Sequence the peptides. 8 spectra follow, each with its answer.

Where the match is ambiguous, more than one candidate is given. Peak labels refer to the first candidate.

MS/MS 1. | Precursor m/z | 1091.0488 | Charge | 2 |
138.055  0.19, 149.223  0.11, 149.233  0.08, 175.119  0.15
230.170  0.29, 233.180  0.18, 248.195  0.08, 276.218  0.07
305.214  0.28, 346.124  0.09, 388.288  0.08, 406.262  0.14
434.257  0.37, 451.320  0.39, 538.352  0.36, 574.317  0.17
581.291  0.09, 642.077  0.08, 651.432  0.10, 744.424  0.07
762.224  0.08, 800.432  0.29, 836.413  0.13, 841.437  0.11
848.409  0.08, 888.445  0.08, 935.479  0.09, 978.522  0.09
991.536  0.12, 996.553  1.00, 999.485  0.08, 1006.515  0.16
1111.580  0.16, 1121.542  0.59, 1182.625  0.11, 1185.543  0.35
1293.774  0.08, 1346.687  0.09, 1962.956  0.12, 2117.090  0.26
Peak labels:
m/z 451.320: y1
m/z 538.352: y2
m/z 651.432: y3
m/z 800.432: y4
m/z 996.553: y6
m/z 1111.580: y7
m/z 1182.625: y8
m/z 434.257: b1
m/z 581.291: b2
m/z 836.413: b5
m/z 999.485: b6
m/z 1185.543: b8
m/z 574.317: b3-CH4SO
m/z 935.479: b6-CH4SO
m/z 1006.515: b7-CH4SO
m/z 1121.542: b8-CH4SO
m/z 406.262: a1
m/z 346.124: internal PVC[+45.9877]
m/z 305.214: cleaved tag
Peptide call: [+304.2071]-EM[+15.9949]GPTYADPVC[+45.9877]LSK[+304.2071]
Estimated probability: 90%
Protein's organism: Mus musculus

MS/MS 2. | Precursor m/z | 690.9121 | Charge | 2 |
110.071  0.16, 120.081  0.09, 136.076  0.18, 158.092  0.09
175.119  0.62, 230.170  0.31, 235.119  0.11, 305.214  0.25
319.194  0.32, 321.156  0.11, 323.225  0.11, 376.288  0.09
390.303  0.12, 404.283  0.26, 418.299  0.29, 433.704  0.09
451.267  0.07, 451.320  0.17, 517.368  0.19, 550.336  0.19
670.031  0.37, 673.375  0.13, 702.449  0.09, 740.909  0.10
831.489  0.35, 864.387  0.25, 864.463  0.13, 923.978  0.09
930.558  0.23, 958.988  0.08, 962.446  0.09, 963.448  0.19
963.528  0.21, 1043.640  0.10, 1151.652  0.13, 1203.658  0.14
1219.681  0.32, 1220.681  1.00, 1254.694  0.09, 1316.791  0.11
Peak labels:
m/z 175.119: y1
m/z 451.267: y3
m/z 550.336: y4
m/z 864.463: y7
m/z 963.528: y8
m/z 418.299: b1
m/z 517.368: b2
m/z 702.449: b4
m/z 831.489: b5
m/z 930.558: b6
m/z 1043.640: b7
m/z 158.092: y1-NH3
m/z 321.156: y2-NH3
m/z 390.303: a1
m/z 136.076: imm(Y)
m/z 305.214: cleaved tag
Peptide call: [TMTpro]-LVGQEVLYR
Estimated probability: 99%
Protein's organism: Mus musculus
Stretches of unproven order: G3-Q4

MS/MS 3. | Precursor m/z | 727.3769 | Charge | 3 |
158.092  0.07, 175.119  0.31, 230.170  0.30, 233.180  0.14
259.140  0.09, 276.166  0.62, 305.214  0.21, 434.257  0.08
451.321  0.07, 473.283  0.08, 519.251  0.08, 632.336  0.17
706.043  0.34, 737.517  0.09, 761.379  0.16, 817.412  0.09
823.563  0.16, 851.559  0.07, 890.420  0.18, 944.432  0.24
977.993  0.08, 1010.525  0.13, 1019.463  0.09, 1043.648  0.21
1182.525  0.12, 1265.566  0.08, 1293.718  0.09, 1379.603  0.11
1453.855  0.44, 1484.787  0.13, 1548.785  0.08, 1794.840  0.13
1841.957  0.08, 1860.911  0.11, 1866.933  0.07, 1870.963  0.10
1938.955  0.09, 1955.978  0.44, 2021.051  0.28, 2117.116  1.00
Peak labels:
m/z 175.119: y1
m/z 276.166: y2
m/z 519.251: y4
m/z 632.336: y5
m/z 761.379: y6
m/z 890.420: y7
m/z 1019.463: y8
m/z 1182.525: y9
m/z 737.517: b1
m/z 851.559: b2
m/z 1548.785: b7
m/z 158.092: y1-NH3
m/z 259.140: y2-NH3
m/z 1265.566: y10-CH4SO
m/z 1379.603: y11-CH4SO
m/z 1484.787: b7-CH4SO
m/z 823.563: a2
m/z 706.043: prec-CH4SO^3+
m/z 305.214: cleaved tag
Peptide call: [TMTpro]-K[TMTpro]NM[Oxidation]YEEEINETR
Estimated probability: 99%
Protein's organism: Mus musculus
Stretches of unproven order: N9-E10

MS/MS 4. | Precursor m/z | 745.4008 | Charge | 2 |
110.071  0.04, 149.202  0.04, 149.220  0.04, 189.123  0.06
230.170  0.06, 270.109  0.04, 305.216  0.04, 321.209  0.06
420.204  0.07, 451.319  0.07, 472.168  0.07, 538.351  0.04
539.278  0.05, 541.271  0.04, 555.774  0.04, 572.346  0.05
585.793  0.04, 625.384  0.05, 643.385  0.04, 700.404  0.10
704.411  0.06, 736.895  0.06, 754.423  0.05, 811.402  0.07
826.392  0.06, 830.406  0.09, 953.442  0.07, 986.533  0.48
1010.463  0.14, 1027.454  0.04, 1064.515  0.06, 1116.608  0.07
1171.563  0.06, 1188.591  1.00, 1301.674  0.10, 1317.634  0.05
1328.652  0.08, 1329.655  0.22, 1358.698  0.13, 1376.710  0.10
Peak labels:
m/z 189.123: y2
m/z 986.533: b7
m/z 1188.591: b9
m/z 1301.674: b10
m/z 1358.698: b11
m/z 572.346: b2-NH3
m/z 643.385: b3-NH3
m/z 700.404: b4-NH3
m/z 1171.563: b9-NH3
m/z 585.793: b9-H2O^2+
m/z 270.109: internal PGD
m/z 472.168: internal PGDSD
m/z 305.216: cleaved tag
Peptide call: [TMTpro]-RQAGPGDSDLGL
Estimated probability: 90%
Protein's organism: Mus musculus
Stretches of unproven order: R1-D7, S8-D9

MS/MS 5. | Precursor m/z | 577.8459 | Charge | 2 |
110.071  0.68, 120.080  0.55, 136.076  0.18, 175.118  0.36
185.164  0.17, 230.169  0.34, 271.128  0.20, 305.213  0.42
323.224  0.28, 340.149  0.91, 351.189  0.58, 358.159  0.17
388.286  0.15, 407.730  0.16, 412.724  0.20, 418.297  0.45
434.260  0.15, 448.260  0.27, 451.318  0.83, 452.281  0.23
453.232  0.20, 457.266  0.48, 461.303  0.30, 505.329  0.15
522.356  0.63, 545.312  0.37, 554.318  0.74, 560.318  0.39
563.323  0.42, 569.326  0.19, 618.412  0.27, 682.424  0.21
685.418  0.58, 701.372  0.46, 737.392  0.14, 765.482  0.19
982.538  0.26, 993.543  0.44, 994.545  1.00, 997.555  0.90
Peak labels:
m/z 175.118: y1
m/z 737.392: y6
m/z 418.297: b1
m/z 505.329: b2
m/z 618.412: b3
m/z 765.482: b4
m/z 569.326: prec-NH3^2+
m/z 120.080: imm(F)
m/z 305.213: cleaved tag
Peptide call: [TMTpro]-LSLFQSR
Estimated probability: 90%
Protein's organism: Mus musculus
Stretches of unproven order: Q5-S6

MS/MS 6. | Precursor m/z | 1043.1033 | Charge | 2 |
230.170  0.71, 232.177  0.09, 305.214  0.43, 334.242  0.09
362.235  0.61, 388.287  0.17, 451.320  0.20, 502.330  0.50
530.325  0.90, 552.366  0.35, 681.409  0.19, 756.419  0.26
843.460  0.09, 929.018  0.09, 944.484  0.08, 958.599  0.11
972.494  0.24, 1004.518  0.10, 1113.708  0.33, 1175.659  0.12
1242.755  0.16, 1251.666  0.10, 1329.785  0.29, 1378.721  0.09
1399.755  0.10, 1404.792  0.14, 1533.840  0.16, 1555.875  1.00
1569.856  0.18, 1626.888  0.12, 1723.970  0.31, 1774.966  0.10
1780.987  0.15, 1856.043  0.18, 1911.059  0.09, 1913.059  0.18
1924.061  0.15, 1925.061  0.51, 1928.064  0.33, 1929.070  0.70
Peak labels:
m/z 451.320: y1
m/z 552.366: y2
m/z 681.409: y3
m/z 1113.708: y4
m/z 1242.755: y5
m/z 1329.785: y6
m/z 1555.875: y8
m/z 1723.970: y10
m/z 362.235: b1
m/z 530.325: b3
m/z 756.419: b5
m/z 843.460: b6
m/z 972.494: b7
m/z 1404.792: b8
m/z 1533.840: b9
m/z 334.242: a1
m/z 502.330: a3
m/z 1004.518: internal PESEK[TMTpro]E
m/z 305.214: cleaved tag
Peptide call: [TMTpro]-GPAPESEK[TMTpro]ETK[TMTpro]
Estimated probability: 99%
Protein's organism: Mus musculus
Stretches of unproven order: P2-A3, P4-E5

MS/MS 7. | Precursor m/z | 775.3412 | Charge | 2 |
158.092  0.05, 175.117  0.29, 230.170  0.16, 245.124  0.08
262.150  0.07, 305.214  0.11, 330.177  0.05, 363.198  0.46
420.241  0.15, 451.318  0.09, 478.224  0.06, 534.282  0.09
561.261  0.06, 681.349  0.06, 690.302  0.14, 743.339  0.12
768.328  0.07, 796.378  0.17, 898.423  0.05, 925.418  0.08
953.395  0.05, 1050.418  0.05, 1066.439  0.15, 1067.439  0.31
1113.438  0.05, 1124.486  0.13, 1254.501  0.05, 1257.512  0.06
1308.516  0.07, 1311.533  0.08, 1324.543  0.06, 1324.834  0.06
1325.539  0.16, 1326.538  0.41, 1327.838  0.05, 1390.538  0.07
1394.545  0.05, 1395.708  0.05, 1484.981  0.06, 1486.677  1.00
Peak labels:
m/z 175.117: y1
m/z 262.150: y2
m/z 363.198: y3
m/z 478.224: y4
m/z 420.241: b1
m/z 534.282: b2
m/z 681.349: b3
m/z 796.378: b4
m/z 925.418: b5
m/z 158.092: y1-NH3
m/z 245.124: y2-NH3
m/z 561.261: y5-CH4SO
m/z 690.302: y6-CH4SO
m/z 1066.439: y9-CH4SO
m/z 743.339: prec-CH4SO^2+
m/z 305.214: cleaved tag
Peptide call: [TMTpro]-DNFDEM[Oxidation]DTSR
Estimated probability: 99%
Protein's organism: Mus musculus
Stretches of unproven order: none

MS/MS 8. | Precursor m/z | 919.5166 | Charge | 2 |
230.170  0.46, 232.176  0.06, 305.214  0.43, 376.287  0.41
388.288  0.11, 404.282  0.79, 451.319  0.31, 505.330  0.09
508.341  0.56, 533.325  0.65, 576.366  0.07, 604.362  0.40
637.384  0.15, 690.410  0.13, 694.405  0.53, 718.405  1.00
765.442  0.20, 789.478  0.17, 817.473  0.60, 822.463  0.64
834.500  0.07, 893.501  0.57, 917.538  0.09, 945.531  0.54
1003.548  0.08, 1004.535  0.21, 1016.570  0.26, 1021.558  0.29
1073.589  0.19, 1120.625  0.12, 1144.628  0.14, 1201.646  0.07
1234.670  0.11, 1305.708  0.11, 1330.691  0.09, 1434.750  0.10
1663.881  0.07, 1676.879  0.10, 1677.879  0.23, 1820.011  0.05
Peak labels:
m/z 451.319: y1
m/z 508.341: y2
m/z 637.384: y3
m/z 694.405: y4
m/z 765.442: y5
m/z 822.463: y6
m/z 893.501: y7
m/z 1021.558: y8
m/z 1120.625: y9
m/z 1234.670: y10
m/z 1305.708: y11
m/z 1434.750: y12
m/z 404.282: b1
m/z 533.325: b2
m/z 604.362: b3
m/z 718.405: b4
m/z 817.473: b5
m/z 945.531: b6
m/z 1016.570: b7
m/z 1073.589: b8
m/z 1144.628: b9
m/z 1201.646: b10
m/z 1330.691: b11
m/z 1003.548: y8-H2O
m/z 1004.535: y8-NH3
m/z 376.287: a1
m/z 505.330: a2
m/z 576.366: a3
m/z 690.410: a4
m/z 789.478: a5
m/z 917.538: a6
m/z 305.214: cleaved tag
Peptide call: [TMTpro]-VEANVQAGAGEGK[TMTpro]
Estimated probability: 99%
Protein's organism: Mus musculus
Stretches of unproven order: none

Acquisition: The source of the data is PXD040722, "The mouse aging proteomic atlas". Species sampled: Mus musculus. Enzymatic digestion was performed using trypsin. What were the spectra measured on? Orbitrap Fusion Lumos.